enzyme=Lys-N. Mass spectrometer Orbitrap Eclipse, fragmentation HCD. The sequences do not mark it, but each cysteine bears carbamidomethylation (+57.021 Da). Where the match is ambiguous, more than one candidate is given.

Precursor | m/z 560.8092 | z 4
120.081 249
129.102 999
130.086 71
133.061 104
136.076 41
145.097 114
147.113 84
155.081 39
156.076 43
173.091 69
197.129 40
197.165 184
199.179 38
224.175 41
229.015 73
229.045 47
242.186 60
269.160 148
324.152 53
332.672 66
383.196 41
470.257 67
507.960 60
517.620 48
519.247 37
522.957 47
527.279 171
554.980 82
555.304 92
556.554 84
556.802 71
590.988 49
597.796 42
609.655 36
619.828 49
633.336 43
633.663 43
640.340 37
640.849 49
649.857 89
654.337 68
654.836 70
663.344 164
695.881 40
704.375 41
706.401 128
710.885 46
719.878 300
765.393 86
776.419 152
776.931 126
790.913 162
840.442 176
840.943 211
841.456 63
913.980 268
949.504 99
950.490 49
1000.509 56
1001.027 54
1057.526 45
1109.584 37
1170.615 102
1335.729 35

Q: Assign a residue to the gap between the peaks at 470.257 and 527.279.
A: That is a gap of 57.022, so it matches glycine (G) (residue mass 57.021).

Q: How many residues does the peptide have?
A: 21 residues in total.

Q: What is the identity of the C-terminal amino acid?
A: Residue: lysine (K).

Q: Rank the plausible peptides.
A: KITAFVVERGFGGITHGPPEK
Confidence in the match: 0.99

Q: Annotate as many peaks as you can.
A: 129.102: y1-H2O; 913.980: y17++; 120.081: F immonium; 840.943: y16++ isotope; 840.442: y16++; 527.279: y5; 790.913: y15++; 949.504: y18++; 765.393: y7; 147.113: y1; 556.554: parent-NH3++++; 556.802: parent-NH3++++ isotope; 130.086: y1-NH3; 470.257: y4; 332.672: y6++; 242.186: b2; 324.152: internal-PPE; 590.988: b17+++; 633.336: y18+++; 383.196: y7++; 224.175: b2-H2O; 609.655: y17+++